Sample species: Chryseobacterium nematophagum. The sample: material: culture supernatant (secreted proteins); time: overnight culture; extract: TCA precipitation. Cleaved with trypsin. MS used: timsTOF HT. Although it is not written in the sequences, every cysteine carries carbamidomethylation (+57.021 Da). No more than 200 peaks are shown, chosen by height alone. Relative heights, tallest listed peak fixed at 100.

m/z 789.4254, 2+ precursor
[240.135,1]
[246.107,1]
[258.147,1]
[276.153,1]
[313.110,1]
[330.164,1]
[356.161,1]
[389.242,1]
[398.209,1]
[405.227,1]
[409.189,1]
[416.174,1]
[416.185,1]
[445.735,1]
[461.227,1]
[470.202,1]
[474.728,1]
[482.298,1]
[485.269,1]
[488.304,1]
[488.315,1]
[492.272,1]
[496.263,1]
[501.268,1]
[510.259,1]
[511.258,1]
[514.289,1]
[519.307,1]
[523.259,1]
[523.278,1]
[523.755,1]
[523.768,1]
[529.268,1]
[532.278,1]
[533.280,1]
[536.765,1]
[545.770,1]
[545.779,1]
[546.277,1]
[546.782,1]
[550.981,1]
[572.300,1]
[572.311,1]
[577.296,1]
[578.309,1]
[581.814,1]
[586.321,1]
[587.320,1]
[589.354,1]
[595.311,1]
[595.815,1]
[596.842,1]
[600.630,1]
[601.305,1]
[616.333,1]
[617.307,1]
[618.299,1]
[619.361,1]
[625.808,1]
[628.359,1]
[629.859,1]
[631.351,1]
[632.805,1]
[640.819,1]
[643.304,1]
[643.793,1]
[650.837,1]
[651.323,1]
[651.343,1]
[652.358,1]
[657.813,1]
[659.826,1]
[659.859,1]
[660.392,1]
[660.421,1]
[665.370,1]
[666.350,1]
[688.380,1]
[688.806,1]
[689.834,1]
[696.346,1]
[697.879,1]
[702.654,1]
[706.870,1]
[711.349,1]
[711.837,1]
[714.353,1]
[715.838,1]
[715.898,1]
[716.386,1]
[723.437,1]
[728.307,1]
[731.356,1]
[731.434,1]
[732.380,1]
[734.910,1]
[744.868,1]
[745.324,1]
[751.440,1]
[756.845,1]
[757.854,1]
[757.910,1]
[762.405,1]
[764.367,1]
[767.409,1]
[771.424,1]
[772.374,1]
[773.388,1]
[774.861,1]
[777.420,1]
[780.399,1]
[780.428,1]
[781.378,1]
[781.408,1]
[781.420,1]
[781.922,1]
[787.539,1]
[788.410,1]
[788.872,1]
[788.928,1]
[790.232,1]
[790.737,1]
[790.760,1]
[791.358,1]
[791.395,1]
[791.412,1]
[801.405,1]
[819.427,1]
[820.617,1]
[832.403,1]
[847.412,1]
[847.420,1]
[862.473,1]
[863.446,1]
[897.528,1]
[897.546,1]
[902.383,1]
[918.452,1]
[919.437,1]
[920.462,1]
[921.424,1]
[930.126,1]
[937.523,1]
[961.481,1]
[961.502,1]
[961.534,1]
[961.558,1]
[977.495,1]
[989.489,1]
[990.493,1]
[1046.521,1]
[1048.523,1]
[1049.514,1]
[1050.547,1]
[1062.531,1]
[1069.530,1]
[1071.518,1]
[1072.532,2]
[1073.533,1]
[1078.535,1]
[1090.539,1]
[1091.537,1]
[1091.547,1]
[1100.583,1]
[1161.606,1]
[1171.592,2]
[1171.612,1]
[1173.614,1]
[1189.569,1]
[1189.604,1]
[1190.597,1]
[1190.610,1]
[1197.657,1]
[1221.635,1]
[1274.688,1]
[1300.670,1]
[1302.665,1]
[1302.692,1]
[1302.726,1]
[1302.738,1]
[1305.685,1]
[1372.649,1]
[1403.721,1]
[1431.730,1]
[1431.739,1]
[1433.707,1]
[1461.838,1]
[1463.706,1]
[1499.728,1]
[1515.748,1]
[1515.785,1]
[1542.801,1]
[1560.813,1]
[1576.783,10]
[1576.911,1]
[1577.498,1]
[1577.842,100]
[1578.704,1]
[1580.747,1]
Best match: FTRPDVMAATVIEK (high)
Modifications: none
Monoisotopic mass: 1576.8283 Da
Bond coverage: 11 of 13
Precursor neutral mass: 1576.836 Da
Order not shown by the fragments: F1-T2, P4-D5
Fragment assignments:
  276.153 y2
  389.242 y3
  589.354 y5
  660.392 y6
  731.434 y7
  862.473 y8
  961.534 y9
  1173.614 y11
  665.370 y12^2
  405.227 b3
  617.307 b5
  847.412 b7
  918.452 b8
  989.489 b9
  1090.539 b10
  545.770 b10^2
  1189.604 b11
  595.311 b11^2
  1302.692 b12
  1431.730 b13
  258.147 y2-H2O
  578.309 y11-H2O^2
  1072.532 b10-H2O
  536.765 b10-H2O^2
  1171.592 b11-H2O
  1161.606 a11
  1274.688 a12
  1577.842 precursor
  546.277 b10^2 M+1
  546.782 b10^2 M+2
  595.815 b11^2 M+1
  990.493 b9 M+1
  1073.533 b10-H2O M+1
  1091.537 b10 M+1
  1091.547 b10 M+1
  1190.597 b11 M+1
  1190.610 b11 M+1